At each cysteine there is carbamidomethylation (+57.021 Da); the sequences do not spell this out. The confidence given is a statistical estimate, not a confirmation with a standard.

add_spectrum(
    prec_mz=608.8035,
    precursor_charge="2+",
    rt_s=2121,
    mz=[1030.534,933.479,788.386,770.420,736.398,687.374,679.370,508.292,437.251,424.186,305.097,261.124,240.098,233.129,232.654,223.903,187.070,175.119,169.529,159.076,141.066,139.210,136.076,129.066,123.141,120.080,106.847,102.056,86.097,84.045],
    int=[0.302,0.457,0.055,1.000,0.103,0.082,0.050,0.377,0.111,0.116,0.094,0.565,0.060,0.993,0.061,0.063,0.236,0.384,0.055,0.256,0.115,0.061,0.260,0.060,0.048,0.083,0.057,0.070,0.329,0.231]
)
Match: GEPYYVAYVR [0.99]
PTMs: none | Elemental formula: C58H81N13O16 | Calculated monoisotopic mass: 1215.5924 Da | Error: +0.0 ppm | Share of listed intensity explained: 80% | Cleavages seen: 6 of 9 | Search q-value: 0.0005 | Species: Sordaria macrospora | Order not fixed by the main ion series: G1-E2, Y5-V6, Y8-V9
Fragment assignments:
84.05 immonium E-H2O
102.06 immonium E
136.08 immonium Y
159.08 a2
175.12 y1
187.07 b2
233.13 PY-CO internal
261.12 PY internal
424.19 PYY internal
437.25 y3
508.29 y4
770.42 y6
933.48 y7
1030.53 y8

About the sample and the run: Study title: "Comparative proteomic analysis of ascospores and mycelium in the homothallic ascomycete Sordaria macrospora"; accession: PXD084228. Taxon: Sordaria macrospora. Sample details: genotype: wild type; medium: SWG medium. Protease: trypsin. Acquisition: HCD on Q Exactive HF.